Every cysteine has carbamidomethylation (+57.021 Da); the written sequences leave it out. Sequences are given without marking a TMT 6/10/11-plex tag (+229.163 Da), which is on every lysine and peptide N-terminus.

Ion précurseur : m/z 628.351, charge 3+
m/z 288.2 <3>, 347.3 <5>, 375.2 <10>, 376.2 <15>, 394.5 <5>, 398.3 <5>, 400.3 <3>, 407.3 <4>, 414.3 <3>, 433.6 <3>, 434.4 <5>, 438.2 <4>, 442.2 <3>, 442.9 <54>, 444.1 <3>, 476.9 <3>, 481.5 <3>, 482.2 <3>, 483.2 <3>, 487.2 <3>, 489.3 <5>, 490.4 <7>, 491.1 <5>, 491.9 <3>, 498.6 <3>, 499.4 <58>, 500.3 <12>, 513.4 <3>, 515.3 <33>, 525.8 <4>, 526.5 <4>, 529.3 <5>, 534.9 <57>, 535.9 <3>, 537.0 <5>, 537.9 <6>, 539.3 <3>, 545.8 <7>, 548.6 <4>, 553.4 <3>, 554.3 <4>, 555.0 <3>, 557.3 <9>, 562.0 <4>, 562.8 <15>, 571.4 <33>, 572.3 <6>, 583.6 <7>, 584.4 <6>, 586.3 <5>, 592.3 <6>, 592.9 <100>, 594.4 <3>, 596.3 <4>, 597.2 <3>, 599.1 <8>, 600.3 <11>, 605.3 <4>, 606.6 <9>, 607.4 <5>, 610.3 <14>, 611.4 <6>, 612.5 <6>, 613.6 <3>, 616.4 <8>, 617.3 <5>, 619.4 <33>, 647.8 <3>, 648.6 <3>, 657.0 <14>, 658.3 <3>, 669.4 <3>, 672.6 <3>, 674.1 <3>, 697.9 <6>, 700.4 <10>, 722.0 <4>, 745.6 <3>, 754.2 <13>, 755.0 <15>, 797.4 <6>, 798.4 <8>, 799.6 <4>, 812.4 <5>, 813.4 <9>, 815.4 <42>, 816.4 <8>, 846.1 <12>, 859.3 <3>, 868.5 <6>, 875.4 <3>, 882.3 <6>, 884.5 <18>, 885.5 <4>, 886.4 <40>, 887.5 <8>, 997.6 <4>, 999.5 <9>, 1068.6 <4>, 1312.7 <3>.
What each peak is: 288.2 [y2 +IR], 375.2 [y3 +S], 571.4 [y5 +PV], 700.4 [y6 +E], 815.4 [y7 +D], 886.4 [y8 +A], 999.5 [y9 +L], 414.3 [b2 +IA], 515.3 [b3 +T], 813.4 [b6 +PSN], 884.5 [b7 +A], 442.9 [b7^2], 997.6 [b8 +L], 499.4 [b8^2], 1068.6 [b9 +A], 534.9 [b9^2], 1312.7 [b11 +DE], 657.0 [b11^2], 755.0 [b13^2 +PV], 554.3 [y5-NH3], 797.4 [y7-H2O], 594.4 [b4-H2O], 846.1 [b15-H2O^2], 798.4 [b14^2 or y7-NH3], 572.3 [y5 iso1], 816.4 [y7 iso1], 885.5 [b7 iso1], 887.5 [y8 iso1]
Peptide candidates:
- IATPSNALADEPVSIR	99%
Modified residues: only the fixed ones | Molecular formula: C79[13C]4H140N21[15N]O27 | Calculated monoisotopic mass: 1882.0363 Da | Bonds covered: 10 of 15 | Stretches of unproven order: I1-A2, P4-N6, P12-V13, I15-R16

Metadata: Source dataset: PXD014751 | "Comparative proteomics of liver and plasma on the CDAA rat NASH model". This one is from Rattus norvegicus. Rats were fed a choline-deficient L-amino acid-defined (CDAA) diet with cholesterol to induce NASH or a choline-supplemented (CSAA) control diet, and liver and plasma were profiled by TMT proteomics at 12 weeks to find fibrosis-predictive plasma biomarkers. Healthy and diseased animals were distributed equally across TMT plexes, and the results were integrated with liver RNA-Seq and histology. Sample conditions: strain: Han Wistar (RjHan:WI); time: 12 weeks on diet; diet: CDAA and CSAA animals mixed in one TMT plex. Protease used: trypsin. Fragmentation: CID; instrument: Orbitrap Fusion Lumos. Fragment masses are of low resolution, good to about 0.5 m/z.